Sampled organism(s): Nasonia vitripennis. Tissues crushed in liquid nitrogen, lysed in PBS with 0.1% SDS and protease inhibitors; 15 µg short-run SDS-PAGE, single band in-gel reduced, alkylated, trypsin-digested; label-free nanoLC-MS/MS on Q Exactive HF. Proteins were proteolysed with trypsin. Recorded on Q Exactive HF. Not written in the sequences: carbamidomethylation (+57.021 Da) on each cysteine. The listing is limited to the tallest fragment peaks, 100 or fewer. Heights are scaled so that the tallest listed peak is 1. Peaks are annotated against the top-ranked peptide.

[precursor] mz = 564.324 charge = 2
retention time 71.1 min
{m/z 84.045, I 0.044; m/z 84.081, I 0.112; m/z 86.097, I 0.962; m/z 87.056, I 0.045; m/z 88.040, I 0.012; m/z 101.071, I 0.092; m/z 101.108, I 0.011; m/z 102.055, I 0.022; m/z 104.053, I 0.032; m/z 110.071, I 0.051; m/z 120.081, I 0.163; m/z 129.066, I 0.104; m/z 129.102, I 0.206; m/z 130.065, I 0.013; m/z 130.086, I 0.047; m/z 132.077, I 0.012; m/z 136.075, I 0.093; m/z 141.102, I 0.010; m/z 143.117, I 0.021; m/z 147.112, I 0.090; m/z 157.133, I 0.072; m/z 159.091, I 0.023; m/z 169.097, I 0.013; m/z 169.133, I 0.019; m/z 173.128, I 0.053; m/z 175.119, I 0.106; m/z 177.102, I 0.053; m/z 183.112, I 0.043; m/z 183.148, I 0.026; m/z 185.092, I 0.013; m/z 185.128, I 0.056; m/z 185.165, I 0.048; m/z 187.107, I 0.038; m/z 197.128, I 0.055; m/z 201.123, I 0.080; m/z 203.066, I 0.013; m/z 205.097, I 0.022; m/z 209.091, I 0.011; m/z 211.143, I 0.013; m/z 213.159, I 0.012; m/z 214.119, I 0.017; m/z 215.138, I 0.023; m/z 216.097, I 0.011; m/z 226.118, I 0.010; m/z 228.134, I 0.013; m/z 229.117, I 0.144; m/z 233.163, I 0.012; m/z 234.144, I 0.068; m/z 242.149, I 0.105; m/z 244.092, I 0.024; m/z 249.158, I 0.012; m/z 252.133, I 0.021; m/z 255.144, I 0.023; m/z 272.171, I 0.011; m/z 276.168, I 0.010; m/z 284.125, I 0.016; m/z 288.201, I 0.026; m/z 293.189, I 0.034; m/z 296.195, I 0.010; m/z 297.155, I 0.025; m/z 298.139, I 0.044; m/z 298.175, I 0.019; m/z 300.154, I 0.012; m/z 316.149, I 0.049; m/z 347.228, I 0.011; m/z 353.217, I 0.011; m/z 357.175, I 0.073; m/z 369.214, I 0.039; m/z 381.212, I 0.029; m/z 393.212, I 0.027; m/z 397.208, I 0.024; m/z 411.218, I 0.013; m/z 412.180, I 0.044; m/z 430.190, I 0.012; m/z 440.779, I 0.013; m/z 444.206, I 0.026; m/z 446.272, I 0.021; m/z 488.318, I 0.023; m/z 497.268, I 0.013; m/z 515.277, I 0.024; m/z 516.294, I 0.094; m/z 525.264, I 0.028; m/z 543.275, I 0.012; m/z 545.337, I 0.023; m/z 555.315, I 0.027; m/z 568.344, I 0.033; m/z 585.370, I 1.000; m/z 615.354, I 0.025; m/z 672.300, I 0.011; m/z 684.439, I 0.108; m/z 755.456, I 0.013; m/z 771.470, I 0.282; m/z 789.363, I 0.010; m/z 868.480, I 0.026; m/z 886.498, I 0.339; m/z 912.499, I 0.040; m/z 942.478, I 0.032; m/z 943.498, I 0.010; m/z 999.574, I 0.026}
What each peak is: 86.097 (immonium L/I); 88.040 (immonium D); 101.071 (a2); 129.066 (b2); 157.133 (AL-CO internal); 169.097 (SV-H2O internal); 169.133 (VP-CO internal); 173.128 (SI-CO internal); 175.119 (y1); 183.112 (SI-H2O internal); 185.092 (PS internal); 185.128 (AL internal); 187.107 (SV internal); 197.128 (VP internal); 201.123 (SI internal); 203.066 (DS internal); 229.117 (LD internal); 242.149 (b3); 288.201 (y2); 293.189 (y5++); 298.139 (LDS-H2O internal); 298.175 (PSI internal); 300.154 (ALD internal); 316.149 (LDS internal); 357.175 (b4); 444.206 (b5); 488.318 (y4); 525.264 (b6-H2O); 543.275 (b6); 555.315 (parent-H2O++); 568.344 (y5-NH3); 585.370 (y5); 684.439 (y6); 771.470 (y7); 868.480 (y8-H2O); 886.498 (y8); 999.574 (y9)
Peptide: GALDSVPSILR
Reliability: 0.99
Molecular formula: C49H86N14O16 | Explained intensity: 67% | Backbone bonds with an ion: 8 of 10 | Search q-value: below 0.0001 | From protein: WH1 domain-containing protein (100116286, A0A7M7HCE1) | Protein positions: 646-656 | Protein's organism: Nasonia vitripennis | Order not fixed by the main ion series: G1-A2, S8-I9